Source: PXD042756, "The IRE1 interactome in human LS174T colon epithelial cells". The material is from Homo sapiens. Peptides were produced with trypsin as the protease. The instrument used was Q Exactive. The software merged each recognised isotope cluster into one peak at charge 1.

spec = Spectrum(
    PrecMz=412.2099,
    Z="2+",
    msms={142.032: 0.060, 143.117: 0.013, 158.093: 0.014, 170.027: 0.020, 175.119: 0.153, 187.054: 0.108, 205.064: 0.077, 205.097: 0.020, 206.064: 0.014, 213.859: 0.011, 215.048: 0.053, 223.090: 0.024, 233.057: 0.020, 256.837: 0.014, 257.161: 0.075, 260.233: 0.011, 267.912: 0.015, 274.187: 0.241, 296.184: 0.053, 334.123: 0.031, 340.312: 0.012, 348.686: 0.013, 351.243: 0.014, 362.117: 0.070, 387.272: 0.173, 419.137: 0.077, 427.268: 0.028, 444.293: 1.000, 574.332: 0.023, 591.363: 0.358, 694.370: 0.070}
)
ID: ECFGLVR (confidence 99%)
Share of listed intensity explained: 87%
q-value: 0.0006
Protein: Serine/threonine-protein kinase/endoribonuclease IRE2 (ERN2, Q76MJ5)
Residues: 553-559
Stretches of unproven order: none
Assignments: 158.09 y1-17; 175.12 y1; 205.06 a2; 205.10 int(FG); 215.05 b2-18; 233.06 b2; 257.16 y2-17; 274.19 y2; 296.18 y5^2; 362.12 b3-18; 387.27 y3; 419.14 b4-18; 427.27 y4-17; 444.29 y4; 574.33 y5-17; 591.36 y5; 694.37 y6